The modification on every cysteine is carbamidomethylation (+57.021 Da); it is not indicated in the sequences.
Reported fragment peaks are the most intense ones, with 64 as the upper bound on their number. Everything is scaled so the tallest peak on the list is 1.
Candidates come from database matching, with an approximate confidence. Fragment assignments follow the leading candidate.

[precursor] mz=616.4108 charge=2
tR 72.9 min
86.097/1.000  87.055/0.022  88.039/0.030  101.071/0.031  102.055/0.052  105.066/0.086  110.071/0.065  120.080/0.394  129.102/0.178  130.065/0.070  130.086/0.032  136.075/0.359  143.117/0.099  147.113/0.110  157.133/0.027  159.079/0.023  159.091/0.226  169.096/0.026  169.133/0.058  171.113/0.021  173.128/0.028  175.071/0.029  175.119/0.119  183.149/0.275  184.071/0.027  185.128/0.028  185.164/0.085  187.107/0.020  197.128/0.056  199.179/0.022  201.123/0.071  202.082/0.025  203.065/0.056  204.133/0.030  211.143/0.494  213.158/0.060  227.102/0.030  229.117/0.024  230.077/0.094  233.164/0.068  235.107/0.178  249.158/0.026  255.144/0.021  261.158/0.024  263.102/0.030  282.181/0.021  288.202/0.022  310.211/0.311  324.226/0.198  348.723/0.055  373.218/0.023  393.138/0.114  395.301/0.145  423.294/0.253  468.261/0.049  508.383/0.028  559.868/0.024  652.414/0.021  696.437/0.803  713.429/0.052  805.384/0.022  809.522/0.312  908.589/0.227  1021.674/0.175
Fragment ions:
175.12 y1
373.22 y3
696.44 y6
348.72 y6++
809.52 y7
908.59 y8
1021.67 y9
559.87 y10++
211.14 b2
324.23 b3
423.29 b4
255.14 y2-NH3
183.15 a2
395.30 a4
185.16 internal LV-CO
213.16 internal LV
310.21 internal PLV
86.10 Imm-L/I
ID: LPLVLPLITPR - 0.99
Calculated mass: 1230.8064 Da; Bond coverage: 7 of 10; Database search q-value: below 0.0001; Measured neutral mass: 1230.807 Da; Order not fixed by the main ion series: P6-I8, T9-P10

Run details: Source species: Phaeodactylum tricornutum. Recorded for this sample: material: cells. For digestion, trypsin was used. MS/MS acquired on Q Exactive Plus.